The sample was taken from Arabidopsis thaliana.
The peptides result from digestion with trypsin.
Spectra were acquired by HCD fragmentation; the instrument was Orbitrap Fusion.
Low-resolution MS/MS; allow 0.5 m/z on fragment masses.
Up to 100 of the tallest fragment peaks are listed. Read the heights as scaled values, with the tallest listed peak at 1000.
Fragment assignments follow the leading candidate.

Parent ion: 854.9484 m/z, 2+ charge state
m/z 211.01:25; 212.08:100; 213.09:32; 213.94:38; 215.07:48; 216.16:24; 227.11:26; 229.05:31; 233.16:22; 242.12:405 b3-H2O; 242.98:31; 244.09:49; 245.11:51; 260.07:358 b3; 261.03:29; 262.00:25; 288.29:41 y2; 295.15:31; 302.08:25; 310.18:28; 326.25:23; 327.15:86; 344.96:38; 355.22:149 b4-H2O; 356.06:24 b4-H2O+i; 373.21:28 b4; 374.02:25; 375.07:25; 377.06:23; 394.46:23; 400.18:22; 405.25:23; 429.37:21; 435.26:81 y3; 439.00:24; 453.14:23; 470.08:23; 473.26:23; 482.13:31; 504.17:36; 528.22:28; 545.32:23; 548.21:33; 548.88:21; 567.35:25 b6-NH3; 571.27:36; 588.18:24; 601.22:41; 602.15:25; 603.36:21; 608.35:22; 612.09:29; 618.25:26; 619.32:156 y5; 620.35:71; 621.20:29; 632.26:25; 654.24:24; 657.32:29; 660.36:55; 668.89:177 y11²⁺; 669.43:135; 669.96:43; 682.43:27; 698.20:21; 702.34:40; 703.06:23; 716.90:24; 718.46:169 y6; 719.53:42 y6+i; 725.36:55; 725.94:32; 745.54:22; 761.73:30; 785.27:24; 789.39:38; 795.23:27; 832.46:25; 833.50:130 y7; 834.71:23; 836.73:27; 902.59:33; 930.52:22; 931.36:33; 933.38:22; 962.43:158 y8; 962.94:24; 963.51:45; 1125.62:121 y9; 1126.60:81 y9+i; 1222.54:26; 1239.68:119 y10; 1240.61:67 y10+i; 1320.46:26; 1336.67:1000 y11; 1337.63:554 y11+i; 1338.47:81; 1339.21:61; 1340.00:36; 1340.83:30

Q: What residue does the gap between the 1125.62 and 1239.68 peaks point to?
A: For a gap of 114.06, the match is asparagine (N), with residue mass 114.04.

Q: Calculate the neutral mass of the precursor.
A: The calculation (m/z − 1.00728) × 2 returns 1707.882 Da.

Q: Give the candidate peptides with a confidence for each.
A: SATLPNYEDVALFLR
Confidence: secure
Not ruled out: none found

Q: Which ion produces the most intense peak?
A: m/z 1336.67, ion y11, the last 11 residues (PNYEDVALFLR), charge 1+.

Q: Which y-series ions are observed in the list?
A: y2, y3, y5, y6, y7, y8, y9, y10 and y11.

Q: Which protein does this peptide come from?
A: DExH-box ATP-dependent RNA helicase DExH12 (BRR2A, Q9SYP1), residues 676 to 690; the same sequence is also encoded elsewhere (other genes: 3).